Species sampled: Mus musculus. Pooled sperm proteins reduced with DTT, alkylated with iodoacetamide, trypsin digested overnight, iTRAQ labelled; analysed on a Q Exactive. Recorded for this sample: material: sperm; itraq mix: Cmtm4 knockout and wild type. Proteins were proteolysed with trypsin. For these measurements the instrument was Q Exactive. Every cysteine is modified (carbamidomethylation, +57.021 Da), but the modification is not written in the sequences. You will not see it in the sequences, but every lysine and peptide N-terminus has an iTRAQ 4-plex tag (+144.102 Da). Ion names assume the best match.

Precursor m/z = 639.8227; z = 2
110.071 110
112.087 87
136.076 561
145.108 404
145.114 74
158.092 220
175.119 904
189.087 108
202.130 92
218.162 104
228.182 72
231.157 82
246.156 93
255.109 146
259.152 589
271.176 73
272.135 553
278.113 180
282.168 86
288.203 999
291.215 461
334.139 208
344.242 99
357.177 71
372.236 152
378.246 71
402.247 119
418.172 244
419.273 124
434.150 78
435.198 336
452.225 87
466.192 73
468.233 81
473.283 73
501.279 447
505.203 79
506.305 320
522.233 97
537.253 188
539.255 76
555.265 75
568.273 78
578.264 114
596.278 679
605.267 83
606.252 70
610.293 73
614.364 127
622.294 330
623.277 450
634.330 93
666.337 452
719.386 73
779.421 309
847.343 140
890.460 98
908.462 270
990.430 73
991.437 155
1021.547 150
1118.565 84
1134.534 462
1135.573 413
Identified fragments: none made
Plausible peptides: no reliable match
Measured neutral mass: 1277.631 Da